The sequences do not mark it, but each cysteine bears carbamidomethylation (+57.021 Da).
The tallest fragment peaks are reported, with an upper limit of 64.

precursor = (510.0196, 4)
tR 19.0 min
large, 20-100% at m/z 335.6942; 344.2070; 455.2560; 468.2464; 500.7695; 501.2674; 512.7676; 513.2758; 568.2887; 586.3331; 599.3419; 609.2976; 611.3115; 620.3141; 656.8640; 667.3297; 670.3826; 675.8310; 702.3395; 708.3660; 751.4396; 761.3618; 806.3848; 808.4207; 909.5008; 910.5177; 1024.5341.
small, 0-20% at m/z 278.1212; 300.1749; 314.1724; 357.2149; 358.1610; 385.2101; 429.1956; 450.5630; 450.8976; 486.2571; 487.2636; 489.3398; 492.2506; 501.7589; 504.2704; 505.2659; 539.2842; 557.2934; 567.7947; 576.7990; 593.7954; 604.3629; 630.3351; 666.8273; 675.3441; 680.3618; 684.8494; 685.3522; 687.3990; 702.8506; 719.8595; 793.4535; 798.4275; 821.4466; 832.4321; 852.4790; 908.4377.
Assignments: b5^2 (300.17), int. LEA (314.17), b6^2 (335.69), b3 (357.21), int. DLE (358.16), int. DLEA (429.20), y8^2 (455.26), int. KDLE (486.26), y4 (489.34), y9^2 (512.77), y10-H2O^2 (567.79), y10-NH3^2 (568.29), y10^2 (576.80), b5 (599.34), y5 (604.36), y11-H2O^2 (611.31), y11^2 (620.31), b6 (670.38), y12-H2O^2 (675.34), y12-NH3^2 (675.83), y13^2 (719.86), y6 (751.44), b7 (798.43), y7 (852.48), y8 (909.50), y9 (1024.53)
Interpretation: LKDLEAQSQDGTFDKLTK
Certainty: almost certain
Formula: C88H145N23O32 | Matched intensity: 50% | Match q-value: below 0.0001 | Observed mass: 2036.049 Da | Residues the ladder does not order: L1-D3, L4-E5, K15-K18

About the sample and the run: Protease for the digest: trypsin. Fragmentation was carried out by HCD, with Orbitrap Exploris 480 as the instrument.